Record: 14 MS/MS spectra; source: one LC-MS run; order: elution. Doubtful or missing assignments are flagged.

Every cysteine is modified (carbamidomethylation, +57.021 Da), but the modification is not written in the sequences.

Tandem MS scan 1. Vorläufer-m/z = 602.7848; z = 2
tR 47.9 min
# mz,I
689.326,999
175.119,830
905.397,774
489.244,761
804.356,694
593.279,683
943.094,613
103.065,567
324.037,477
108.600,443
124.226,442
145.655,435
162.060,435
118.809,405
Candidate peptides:
1. QGLTDAEGEQR selected as M+1 [near certain]
Molecular formula: C47H78N16O21 | Monoisotopic mass: 1202.5527 Da | Neutral mass: 1203.555 Da (M+1 peak)
Peak identities: y1 (175.119); y4 (489.244); precursor-H2O^2 (593.279); y6 (689.326); y7 (804.356); y8 (905.397)

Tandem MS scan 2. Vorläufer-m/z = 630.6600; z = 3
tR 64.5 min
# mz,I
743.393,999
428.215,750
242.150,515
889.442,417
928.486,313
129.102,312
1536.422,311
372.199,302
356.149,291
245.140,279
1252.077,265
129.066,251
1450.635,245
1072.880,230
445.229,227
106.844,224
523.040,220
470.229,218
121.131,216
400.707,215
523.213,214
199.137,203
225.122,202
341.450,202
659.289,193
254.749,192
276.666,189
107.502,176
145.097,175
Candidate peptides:
1. LNHGPPTTAAGQPEEIQK selected as M+2 [toss-up]
Neutral mass: 1888.958 Da (M+2 peak)
Peak identities: y1-H2O (129.102); y6^2 (372.199); b8-H2O^2 (400.707); b9^2 (445.229); y6 (743.393); b9 (889.442)

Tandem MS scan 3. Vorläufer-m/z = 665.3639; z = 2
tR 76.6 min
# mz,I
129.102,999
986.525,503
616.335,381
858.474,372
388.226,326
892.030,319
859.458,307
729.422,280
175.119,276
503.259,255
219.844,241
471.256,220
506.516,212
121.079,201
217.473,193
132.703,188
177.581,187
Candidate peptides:
1. VDKQELIDNVR selected as M+1 [near certain]
Molecular formula: C56H97N17O20 | Monoisotopic mass: 1327.7096 Da | Neutral mass: 1328.713 Da (M+1 peak)
Peak identities: y1 (175.119); y3 (388.226); b4 (471.256); y4 (503.259); y5 (616.335); y6 (729.422); y7 (858.474); y8 (986.525)

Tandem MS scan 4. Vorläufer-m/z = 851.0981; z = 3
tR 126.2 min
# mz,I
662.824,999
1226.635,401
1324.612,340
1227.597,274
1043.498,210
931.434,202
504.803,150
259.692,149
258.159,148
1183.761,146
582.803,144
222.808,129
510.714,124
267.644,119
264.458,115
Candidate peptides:
1. KLPEELCASVVPPSPSAEPSEQAK selected as M+1 [toss-up]
Neutral mass: 2550.272 Da (M+1 peak)
Peak identities: y13^2 (662.824); y10 (1043.498); b11 (1226.635); y12 (1227.597); y13 (1324.612)

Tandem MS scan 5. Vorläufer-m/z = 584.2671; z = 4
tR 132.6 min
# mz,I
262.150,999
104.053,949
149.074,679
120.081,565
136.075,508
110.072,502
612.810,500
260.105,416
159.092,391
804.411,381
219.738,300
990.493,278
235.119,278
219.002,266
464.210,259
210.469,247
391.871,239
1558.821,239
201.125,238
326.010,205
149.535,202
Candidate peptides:
1. MQFYEASHDPHWGLGISDSR selected as M+1 [very likely]
Molecular formula: C103H145N29O32S | Monoisotopic mass: 2332.0331 Da | Source protein: Phospholipase D (LOC112287898, A9S9E2) | Neutral mass: 2333.039 Da (M+1 peak)
Peak identities: immonium M (104.053); immonium H (110.072); immonium F (120.081); immonium Y (136.075); immonium W (159.092); internal IS (201.125); internal PH (235.119); b2 (260.105); y2 (262.150); y4 (464.210); y11^2 (612.810); y8 (804.411); y9 (990.493)

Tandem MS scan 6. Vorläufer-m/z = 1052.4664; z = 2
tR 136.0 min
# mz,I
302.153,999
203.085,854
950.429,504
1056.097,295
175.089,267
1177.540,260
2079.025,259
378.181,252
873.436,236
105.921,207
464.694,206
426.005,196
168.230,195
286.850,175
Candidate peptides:
1. MAVVDCSYNLSQEDLCAK selected as M+1 [very likely]
Molecular formula: C86H139N23O32S3 | Monoisotopic mass: 2101.9119 Da | Source protein: D-3-phosphoglycerate dehydrogenase (LOC112288750, A0A2K1JUU3) | Neutral mass: 2102.918 Da (M+1 peak)
Peak identities: a2 (175.089); b2 (203.085); b3 (302.153); y3 (378.181); y8 (950.429); y10 (1177.540)

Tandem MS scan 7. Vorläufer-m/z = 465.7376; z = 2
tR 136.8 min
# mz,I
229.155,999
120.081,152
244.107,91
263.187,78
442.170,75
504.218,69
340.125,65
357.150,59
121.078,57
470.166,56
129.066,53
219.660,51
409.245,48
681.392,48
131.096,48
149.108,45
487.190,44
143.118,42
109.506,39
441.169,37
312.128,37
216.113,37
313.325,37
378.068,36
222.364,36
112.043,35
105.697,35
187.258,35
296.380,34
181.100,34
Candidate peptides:
1. AGNNFPTPL [near certain]
Molecular formula: C42H63N11O13 | Monoisotopic mass: 929.4607 Da | Source protein: aspartate-semialdehyde dehydrogenase (LOC112282327, A0A7I3ZHY3) | Neutral mass: 929.461 Da | Peptide ends: one end was not made by the enzyme
Peak identities: immonium F (120.081); b2 (129.066); y2 (229.155); b4-NH3 (340.125); b4 (357.150); y4-H2O (409.245); b5-NH3 (487.190); b5 (504.218)

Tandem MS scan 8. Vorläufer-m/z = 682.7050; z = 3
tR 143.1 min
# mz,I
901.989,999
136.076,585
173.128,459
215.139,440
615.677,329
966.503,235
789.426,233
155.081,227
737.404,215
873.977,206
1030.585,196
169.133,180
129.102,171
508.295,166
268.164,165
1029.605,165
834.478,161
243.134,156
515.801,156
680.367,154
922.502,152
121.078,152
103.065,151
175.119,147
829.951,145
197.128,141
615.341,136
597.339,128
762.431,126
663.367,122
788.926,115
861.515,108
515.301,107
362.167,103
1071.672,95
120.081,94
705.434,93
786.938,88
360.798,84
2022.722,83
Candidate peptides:
1. IEGSSVLSAADREELSIIR selected as M+1 [very likely]
Molecular formula: C86H149N25O32 | Monoisotopic mass: 2044.0800 Da | Source protein: Suppressor of forked domain-containing protein (LOC112277924, A0A2K1L1J2) | Neutral mass: 2045.093 Da (M+1 peak)
Peak identities: y1 (175.119); a2 (215.139); b2 (243.134); y8^2 (508.295); y12^2 (680.367); y15^2 (829.951); y17^2 (901.989); y18^2 (966.503)

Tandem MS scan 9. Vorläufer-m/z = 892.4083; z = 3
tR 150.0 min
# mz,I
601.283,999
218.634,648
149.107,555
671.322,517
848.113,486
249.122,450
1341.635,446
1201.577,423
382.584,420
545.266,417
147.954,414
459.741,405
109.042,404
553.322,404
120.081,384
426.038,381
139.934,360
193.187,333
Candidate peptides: none found
Neutral mass: 2674.203 Da

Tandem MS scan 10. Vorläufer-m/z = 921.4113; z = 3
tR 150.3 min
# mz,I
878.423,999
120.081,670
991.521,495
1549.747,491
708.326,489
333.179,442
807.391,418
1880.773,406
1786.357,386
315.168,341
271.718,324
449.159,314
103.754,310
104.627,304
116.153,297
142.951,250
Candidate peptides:
1. TASCGATACVNTFGDEQLAVDM[Oxidation]LADK selected as M+1 [toss-up]
Neutral mass: 2761.212 Da (M+1 peak)
Peak identities: immonium F (120.081); y3-H2O (315.168); y3 (333.179); y6 (708.326); y7 (807.391); y8 (878.423); y9 (991.521); y14-H2O (1549.747)

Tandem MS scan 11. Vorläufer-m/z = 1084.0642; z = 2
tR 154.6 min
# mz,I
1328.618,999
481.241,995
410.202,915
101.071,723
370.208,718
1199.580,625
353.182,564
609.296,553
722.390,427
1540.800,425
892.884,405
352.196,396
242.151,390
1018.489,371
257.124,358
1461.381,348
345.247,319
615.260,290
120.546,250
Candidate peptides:
1. QLQGAQLVEGDIYNYEVVK selected as M+1 [very likely]
Molecular formula: C97H152N24O32 | Monoisotopic mass: 2165.1004 Da | Source protein: NAD(P)-binding domain-containing protein (LOC112292593, A0A7I4F661) | Neutral mass: 2166.114 Da (M+1 peak)
Peak identities: a1 (101.071); b2 (242.151); internal QGA (257.124); y3 (345.247); b3-H2O (352.196); b3-NH3 (353.182); b3 (370.208); b4-NH3 (410.202); b5-NH3 (481.241); b6-NH3 (609.296); b7-NH3 (722.390); y10 (1199.580); y11 (1328.618); y13 (1540.800)

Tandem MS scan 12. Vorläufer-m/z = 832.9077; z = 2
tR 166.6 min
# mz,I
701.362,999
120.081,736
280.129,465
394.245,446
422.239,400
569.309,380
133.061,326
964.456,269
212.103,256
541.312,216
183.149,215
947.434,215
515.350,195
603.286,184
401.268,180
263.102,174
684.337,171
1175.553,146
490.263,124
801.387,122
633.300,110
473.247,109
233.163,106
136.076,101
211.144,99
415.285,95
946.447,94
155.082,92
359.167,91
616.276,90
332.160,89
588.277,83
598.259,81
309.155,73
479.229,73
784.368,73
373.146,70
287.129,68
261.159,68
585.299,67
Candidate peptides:
1. FLGGSGNPAYPGGPIFN [very likely]
Molecular formula: C78H109N19O22 | Monoisotopic mass: 1663.7995 Da | Neutral mass: 1663.801 Da | Peptide ends: one end was not made by the enzyme
Peak identities: immonium F (120.081); y1 (133.061); immonium Y (136.076); internal PG (155.082); internal PI-CO (183.149); internal PI (211.144); internal NP (212.103); a2 (233.163); b2 (261.159); y2-NH3 (263.102); y2 (280.129); internal PGGP (309.155); internal PAY (332.160); internal PGGPI (422.239); y4-NH3 (473.247); y4 (490.263); internal PGGPIF (569.309); b7-NH3 (616.276); b7 (633.300); y7-NH3 (684.337); y7 (701.362); b9-NH3 (784.368); b9 (801.387); b10-H2O (946.447); b10-NH3 (947.434); b10 (964.456); b13 (1175.553)

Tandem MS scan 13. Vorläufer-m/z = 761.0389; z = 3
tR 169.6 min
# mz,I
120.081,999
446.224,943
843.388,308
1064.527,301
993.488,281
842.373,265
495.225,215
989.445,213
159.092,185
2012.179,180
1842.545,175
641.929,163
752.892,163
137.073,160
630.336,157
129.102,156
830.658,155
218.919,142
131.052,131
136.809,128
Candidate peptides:
1. QDHYLANFVQATFDALPSDK selected as M+1 [very likely]
Molecular formula: C103H150N26O33 | Monoisotopic mass: 2279.0859 Da | Source protein: phosphoglucomutase (alpha-D-glucose-1,6-bisphosphate-dependent) (LOC112293410, A9RE43) | Neutral mass: 2280.095 Da (M+1 peak)
Peak identities: immonium F (120.081); y1-H2O (129.102); y4 (446.224); b8^2 (495.225); y6 (630.336); b7 (842.373); b8 (989.445); y9 (993.488); y10 (1064.527)

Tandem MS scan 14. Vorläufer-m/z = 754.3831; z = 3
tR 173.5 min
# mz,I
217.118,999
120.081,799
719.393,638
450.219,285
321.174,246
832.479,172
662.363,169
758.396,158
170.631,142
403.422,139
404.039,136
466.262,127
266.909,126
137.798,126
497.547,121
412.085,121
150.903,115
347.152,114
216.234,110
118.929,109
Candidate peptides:
1. ELPPSAIGDSAGFDALGLVESSK selected as M+1 [toss-up]
Neutral mass: 2260.127 Da (M+1 peak)
Peak identities: immonium F (120.081); y2-NH3 (217.118); y3 (321.174); y4 (450.219); internal PPSAI (466.262); y6 (662.363); y7 (719.393); y8 (832.479)

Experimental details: The biological material was derived from Physcomitrium patens. The sample: material: protonema; treatment: high light; time: 1 h; mixed genotypes: wild type background (plastid roGFP2 sensor line) and gr1 knockout. The protease used was trypsin. Instrument = Q Exactive; fragmentation = HCD.